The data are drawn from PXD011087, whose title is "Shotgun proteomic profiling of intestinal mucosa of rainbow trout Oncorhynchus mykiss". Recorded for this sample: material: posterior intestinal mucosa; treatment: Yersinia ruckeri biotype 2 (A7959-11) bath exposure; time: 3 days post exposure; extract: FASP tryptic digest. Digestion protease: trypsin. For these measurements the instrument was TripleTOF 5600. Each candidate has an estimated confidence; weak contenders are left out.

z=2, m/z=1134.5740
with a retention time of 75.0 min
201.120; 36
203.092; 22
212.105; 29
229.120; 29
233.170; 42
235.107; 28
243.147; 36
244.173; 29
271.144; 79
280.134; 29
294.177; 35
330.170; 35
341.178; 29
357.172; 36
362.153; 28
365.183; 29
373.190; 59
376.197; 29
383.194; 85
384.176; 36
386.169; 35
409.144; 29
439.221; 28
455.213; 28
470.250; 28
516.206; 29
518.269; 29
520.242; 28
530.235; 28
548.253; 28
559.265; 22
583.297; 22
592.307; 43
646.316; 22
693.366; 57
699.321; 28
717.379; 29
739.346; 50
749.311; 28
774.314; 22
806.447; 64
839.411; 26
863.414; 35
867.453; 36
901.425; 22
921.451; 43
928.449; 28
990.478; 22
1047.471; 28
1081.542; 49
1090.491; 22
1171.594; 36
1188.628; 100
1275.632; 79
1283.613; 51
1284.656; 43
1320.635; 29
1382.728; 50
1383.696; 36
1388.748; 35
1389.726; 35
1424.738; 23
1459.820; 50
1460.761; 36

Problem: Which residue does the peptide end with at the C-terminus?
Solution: Lysine, K.

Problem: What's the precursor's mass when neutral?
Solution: Computed: 2267.133 Da. Method: (m/z − 1.00728) × 2.

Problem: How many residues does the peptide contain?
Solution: 21 amino acid residues.

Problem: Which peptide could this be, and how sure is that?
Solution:
- NGVDFIYAISPGLDITFSNPK - high, 99%

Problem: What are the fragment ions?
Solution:
  1188.628 y11
  383.194 internal PGLD
  1275.632 y12
  271.144 b3
  806.447 y7
  693.366 y6
  592.307 y5
  921.451 y8
  243.147 a3
  1171.594 y11-NH3
  386.169 b4
  1388.748 y13
  341.178 y3-NH3
  516.206 b5-NH3
  646.316 b6

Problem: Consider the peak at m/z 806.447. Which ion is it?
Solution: mz=806.447; ion=y7; description=the last 7 residues (ITFSNPK), charge 1+